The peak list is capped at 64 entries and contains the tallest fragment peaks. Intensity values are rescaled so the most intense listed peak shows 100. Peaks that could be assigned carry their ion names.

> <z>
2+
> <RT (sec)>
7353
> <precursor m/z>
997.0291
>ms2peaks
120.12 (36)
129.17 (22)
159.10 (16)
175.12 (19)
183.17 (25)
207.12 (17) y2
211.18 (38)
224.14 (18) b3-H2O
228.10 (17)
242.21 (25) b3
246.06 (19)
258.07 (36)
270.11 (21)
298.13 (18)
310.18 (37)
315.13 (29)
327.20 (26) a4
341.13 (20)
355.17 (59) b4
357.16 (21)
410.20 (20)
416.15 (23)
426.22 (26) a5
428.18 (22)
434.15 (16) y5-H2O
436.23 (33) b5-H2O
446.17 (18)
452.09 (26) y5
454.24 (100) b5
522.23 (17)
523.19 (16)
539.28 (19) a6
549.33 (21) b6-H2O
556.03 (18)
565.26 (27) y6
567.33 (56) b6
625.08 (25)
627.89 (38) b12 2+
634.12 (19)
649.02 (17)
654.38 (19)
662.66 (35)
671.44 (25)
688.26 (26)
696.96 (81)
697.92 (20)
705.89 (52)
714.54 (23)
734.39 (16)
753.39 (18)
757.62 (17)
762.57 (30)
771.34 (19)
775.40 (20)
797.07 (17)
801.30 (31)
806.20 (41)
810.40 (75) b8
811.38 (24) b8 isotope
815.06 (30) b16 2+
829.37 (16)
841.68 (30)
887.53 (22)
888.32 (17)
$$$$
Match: GSPLVLKDPSLFSSLSASST
Certainty: 99%
Explained intensity: 36%; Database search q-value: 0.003; Protein match: Ankyrin repeat domain-containing protein 11 (Ankrd11, E9Q4F7); Species: Mus musculus; Termini: one end was not made by the enzyme; Residues the ladder does not order: G1-P3, K7-D8, P9-F12, A17-S18, S19-T20

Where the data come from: Digestion enzyme: trypsin. Fragment ions were generated by HCD. Fragment tolerance: 0.5 m/z.